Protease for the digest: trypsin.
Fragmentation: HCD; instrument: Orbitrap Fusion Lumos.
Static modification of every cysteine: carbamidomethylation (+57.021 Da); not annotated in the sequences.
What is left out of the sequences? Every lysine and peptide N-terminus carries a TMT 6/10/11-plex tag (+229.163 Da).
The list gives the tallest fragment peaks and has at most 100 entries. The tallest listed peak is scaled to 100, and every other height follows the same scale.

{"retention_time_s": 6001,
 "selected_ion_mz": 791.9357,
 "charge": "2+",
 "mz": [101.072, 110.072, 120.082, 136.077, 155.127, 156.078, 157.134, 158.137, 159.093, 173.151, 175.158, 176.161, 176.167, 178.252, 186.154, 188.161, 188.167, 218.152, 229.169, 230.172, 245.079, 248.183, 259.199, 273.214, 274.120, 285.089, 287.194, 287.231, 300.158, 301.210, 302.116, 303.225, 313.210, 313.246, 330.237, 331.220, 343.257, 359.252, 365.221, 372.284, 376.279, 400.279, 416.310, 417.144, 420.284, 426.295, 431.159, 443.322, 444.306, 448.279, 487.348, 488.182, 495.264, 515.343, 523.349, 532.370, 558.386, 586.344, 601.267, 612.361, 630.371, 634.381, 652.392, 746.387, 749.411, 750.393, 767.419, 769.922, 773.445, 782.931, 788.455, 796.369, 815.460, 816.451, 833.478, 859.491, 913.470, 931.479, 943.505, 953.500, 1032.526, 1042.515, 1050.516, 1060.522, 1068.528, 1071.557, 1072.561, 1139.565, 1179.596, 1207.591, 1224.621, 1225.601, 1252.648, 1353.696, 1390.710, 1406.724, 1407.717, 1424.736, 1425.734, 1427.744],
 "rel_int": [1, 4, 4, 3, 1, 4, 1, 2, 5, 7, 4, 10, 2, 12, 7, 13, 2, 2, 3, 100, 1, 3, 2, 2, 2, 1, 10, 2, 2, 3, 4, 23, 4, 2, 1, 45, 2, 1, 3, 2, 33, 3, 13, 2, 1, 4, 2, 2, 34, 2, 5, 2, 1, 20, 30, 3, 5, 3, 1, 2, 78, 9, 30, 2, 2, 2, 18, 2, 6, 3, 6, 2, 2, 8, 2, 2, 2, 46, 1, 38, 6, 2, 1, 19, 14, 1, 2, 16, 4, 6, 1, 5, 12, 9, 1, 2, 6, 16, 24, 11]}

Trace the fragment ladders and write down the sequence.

The precursor at m/z 791.9357, charge 2+, has a neutral mass of 1581.857 Da.

Start at 19.018 (water plus a proton) and follow the y series from the C-terminus:
y1 376.279: +357.261 = K(+229.16)
y2 523.349: +147.070 = F
y3 652.392: +129.043 = E
y4 767.419: +115.027 = D
y5 953.500: +186.081 = W
y6 1068.528: +115.028 = D
y7 1139.565: +71.037 = A
y8 1252.648: +113.083 = L/I
Beyond the last y ion, up to the whole peptide (MH+): 330.22 = T with the terminal +229.16

b ions: N-terminus first, starting mass one proton (1.007):
b1 331.220: +330.213 = T with the terminal +229.16
b2 444.306: +113.086 = L/I
b3 515.343: +71.037 = A
b4 630.371: +115.028 = D
b5 816.451: +186.080 = W
b6 931.479: +115.028 = D
b7 1060.522: +129.043 = E
b8 1207.591: +147.069 = F
Gap from the last b ion to MH+ - H2O: 357.26 = K(+229.16)

matched_peptide = TLADWDEFK; calculated_mass = 1581.844 Da. The mass differences alone cannot distinguish L from I.

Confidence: almost certain, 99%
Fragment ions:
230.172 intact tag
630.371 b4
931.479 b6
331.220 b1
953.500 y5
444.306 b2
376.279 y1
523.349 y2
652.392 y3
303.225 a1
515.343 b3
1060.522 b7
767.419 y4
1139.565 y7
1068.528 y6
416.310 a2
1252.648 y8
634.381 y3-18
816.451 b5
1207.591 b8
1032.526 a7
788.455 a5
159.093 W immonium
487.348 a3
302.116 int. DW
1179.596 a8
426.295 b2-18
120.082 F immonium
782.931 parent-18^2
417.144 int. DWD
431.159 int. WDE
612.361 b4-18
300.158 int. LAD
913.470 b6-18
488.182 int. ADWD
274.120 int. DW-28
750.393 y4-17
749.411 y4-18
1042.515 b7-18
359.252 y1-17
245.079 int. DE
1050.516 y6-18